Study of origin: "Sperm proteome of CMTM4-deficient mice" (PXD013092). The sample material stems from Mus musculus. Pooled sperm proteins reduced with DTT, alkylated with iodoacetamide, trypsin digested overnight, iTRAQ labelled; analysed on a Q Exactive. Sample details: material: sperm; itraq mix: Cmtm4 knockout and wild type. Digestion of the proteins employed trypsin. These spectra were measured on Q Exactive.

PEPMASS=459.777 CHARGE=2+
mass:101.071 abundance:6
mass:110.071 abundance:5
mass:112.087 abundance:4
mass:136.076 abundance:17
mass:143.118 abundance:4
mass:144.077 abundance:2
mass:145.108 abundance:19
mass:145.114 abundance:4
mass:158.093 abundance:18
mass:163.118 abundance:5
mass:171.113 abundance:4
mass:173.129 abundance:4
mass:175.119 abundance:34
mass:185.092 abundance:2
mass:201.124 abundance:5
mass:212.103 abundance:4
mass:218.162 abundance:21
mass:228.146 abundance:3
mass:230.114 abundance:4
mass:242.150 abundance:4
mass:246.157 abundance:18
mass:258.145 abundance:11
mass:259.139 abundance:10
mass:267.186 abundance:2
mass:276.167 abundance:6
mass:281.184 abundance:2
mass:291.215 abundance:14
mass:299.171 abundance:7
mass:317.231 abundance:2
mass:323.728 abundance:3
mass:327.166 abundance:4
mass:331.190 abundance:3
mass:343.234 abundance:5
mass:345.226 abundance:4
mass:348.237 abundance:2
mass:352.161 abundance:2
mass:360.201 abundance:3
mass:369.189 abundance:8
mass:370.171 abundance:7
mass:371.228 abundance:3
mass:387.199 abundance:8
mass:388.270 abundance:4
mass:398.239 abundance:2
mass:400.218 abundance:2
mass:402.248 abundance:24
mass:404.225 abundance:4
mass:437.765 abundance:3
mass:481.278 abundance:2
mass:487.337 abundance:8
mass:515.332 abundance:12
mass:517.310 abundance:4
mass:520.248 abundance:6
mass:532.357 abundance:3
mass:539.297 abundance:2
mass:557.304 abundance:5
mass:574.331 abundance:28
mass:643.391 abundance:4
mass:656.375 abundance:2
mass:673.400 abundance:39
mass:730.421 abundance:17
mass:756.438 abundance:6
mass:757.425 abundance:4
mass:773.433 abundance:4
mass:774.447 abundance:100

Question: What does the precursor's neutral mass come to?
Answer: 917.539 Da = 2 × (m/z − 1.00728).

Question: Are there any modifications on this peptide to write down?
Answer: Yes, specifically an iTRAQ 4-plex tag on the N-terminus.

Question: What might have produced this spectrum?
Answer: [+144.1021]-TVGLQTR, confident

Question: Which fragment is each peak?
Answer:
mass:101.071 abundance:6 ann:imm(Q)
mass:110.071 abundance:5 ann:?
mass:112.087 abundance:4 ann:imm(R-NH3)
mass:136.076 abundance:17 ann:?
mass:143.118 abundance:4 ann:internal GL-CO
mass:144.077 abundance:2 ann:?
mass:145.108 abundance:19 ann:whole tag
mass:145.114 abundance:4 ann:?
mass:158.093 abundance:18 ann:y1-NH3
mass:163.118 abundance:5 ann:?
mass:171.113 abundance:4 ann:internal GL
mass:173.129 abundance:4 ann:?
mass:175.119 abundance:34 ann:y1
mass:185.092 abundance:2 ann:?
mass:201.124 abundance:5 ann:?
mass:212.103 abundance:4 ann:internal QT-H2O
mass:218.162 abundance:21 ann:a1
mass:228.146 abundance:3 ann:?
mass:230.114 abundance:4 ann:internal QT
mass:242.150 abundance:4 ann:internal LQ
mass:246.157 abundance:18 ann:b1
mass:258.145 abundance:11 ann:?
mass:259.139 abundance:10 ann:y2-NH3
mass:267.186 abundance:2 ann:?
mass:276.167 abundance:6 ann:y2
mass:281.184 abundance:2 ann:?
mass:291.215 abundance:14 ann:?
mass:299.171 abundance:7 ann:internal GLQ
mass:317.231 abundance:2 ann:a2
mass:323.728 abundance:3 ann:?
mass:327.166 abundance:4 ann:?
mass:331.190 abundance:3 ann:?
mass:343.234 abundance:5 ann:?
mass:345.226 abundance:4 ann:b2
mass:348.237 abundance:2 ann:?
mass:352.161 abundance:2 ann:?
mass:360.201 abundance:3 ann:?
mass:369.189 abundance:8 ann:?
mass:370.171 abundance:7 ann:?
mass:371.228 abundance:3 ann:?
mass:387.199 abundance:8 ann:y3-NH3
mass:388.270 abundance:4 ann:?
mass:398.239 abundance:2 ann:internal VGLQ
mass:400.218 abundance:2 ann:internal GLQT
mass:402.248 abundance:24 ann:b3
mass:404.225 abundance:4 ann:y3
mass:437.765 abundance:3 ann:?
mass:481.278 abundance:2 ann:?
mass:487.337 abundance:8 ann:a4
mass:515.332 abundance:12 ann:b4
mass:517.310 abundance:4 ann:y4
mass:520.248 abundance:6 ann:?
mass:532.357 abundance:3 ann:?
mass:539.297 abundance:2 ann:?
mass:557.304 abundance:5 ann:y5-NH3
mass:574.331 abundance:28 ann:y5
mass:643.391 abundance:4 ann:b5
mass:656.375 abundance:2 ann:y6-NH3
mass:673.400 abundance:39 ann:y6
mass:730.421 abundance:17 ann:?
mass:756.438 abundance:6 ann:?
mass:757.425 abundance:4 ann:?
mass:773.433 abundance:4 ann:?
mass:774.447 abundance:100 ann:?